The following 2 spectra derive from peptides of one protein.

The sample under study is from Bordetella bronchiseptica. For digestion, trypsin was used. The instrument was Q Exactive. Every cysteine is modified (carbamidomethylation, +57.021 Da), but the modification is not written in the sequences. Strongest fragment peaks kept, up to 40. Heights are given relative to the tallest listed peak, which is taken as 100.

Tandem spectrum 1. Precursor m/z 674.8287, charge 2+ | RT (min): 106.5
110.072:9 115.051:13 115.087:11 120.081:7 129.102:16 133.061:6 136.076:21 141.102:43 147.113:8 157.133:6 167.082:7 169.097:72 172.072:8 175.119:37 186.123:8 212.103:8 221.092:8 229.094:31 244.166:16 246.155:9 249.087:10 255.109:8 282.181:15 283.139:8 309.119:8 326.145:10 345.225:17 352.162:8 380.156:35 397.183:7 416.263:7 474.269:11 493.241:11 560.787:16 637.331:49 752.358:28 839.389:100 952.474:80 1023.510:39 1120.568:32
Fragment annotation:
ion	m/z
b2	115.051
immonium Y	136.076
int(PA-CO)	141.102
int(PA)	169.097
int(GN)	172.072
y1	175.119
int(NP)	212.103
b3	229.094
y2	246.155
int(PAL)	282.181
int(NPA)	283.139
b4-NH3	309.119
b4	326.145
y3	345.225
b5-NH3	380.156
b5	397.183
y4	474.269
b6-NH3	493.241
y10++	560.787
y5	637.331
y6	752.358
y7	839.389
y8	952.474
y9	1023.510
y10	1120.568
Sequence: GGNPALSDYEVAR
Confidence in the match: 0.99

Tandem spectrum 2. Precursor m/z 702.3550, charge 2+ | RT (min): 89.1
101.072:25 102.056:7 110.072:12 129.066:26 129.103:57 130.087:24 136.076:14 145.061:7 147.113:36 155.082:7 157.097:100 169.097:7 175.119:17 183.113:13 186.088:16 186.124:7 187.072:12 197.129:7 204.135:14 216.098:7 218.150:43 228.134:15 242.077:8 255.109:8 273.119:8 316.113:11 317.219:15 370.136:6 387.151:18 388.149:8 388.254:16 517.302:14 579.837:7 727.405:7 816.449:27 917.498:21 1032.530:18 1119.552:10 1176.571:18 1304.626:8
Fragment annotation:
ion	m/z
int(GA-CO)	101.072
immonium E	102.056
int(GA)	129.066
a2	129.103
y1-NH3	130.087
int(GS)	145.061
y1	147.113
b2	157.097
int(GAG)	186.088
int(GE)	187.072
int(AGS)	216.098
y2	218.150
b3	228.134
int(GAGS)	273.119
int(GEE)	316.113
y3	317.219
int(GEEA)	387.151
y4	388.254
y5	517.302
y8	816.449
y9	917.498
y10	1032.530
y11	1119.552
y12	1176.571
y14	1304.626
Sequence: VGAGSDTLGEEAVAK
Confidence in the match: 0.99

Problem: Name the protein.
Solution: Cytochrome C (L490_4407, A0ABR4RQ48).

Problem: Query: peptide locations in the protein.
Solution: VGAGSDTLGEEAVAK (49-63), GGNPALSDYEVAR (139-151).

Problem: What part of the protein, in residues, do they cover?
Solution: 28 of 301 amino acid residues (9%).